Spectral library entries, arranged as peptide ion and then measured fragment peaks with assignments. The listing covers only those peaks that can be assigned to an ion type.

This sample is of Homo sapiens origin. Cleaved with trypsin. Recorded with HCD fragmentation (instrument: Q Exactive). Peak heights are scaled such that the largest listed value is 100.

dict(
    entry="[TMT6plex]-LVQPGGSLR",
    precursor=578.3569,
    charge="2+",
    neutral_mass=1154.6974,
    mzs=[112.087,155.082,158.092,173.129,175.119,201.124,212.103,230.170,271.177,288.203,299.135,315.260,343.255,358.209,412.219,414.329,442.324,472.252,489.278,542.387,569.305,569.352,569.844,570.383,586.331,696.380,697.364,714.391,724.457,781.479,813.459,840.516,850.502,868.511,953.598,981.594],
    intensities=[5.7,5.7,16.0,6.5,72.7,5.1,9.0,100.0,14.5,7.9,14.2,37.6,69.4,6.1,9.2,10.4,64.5,5.3,6.2,12.4,35.8,11.4,10.7,98.4,73.3,9.2,14.2,33.4,12.6,18.0,77.3,12.0,11.1,39.1,5.3,5.4],
    label=["imm(R-NH3)","int PG","y1-NH3","int SL-CO","y1","int SL","int PGG","cleaved tag","y2-NH3","y2","int PGGS","a1","b1","y3-NH3","int PGGSL","a2","b2","y5-NH3","y5","a3","y6-NH3","precursor-H2O^2","precursor-NH3^2","b3","y6","y7-H2O","y7-NH3","y7","b5","b6","y8","a7","b7-H2O","b7","a8","b8"]
)
Conf.: 99%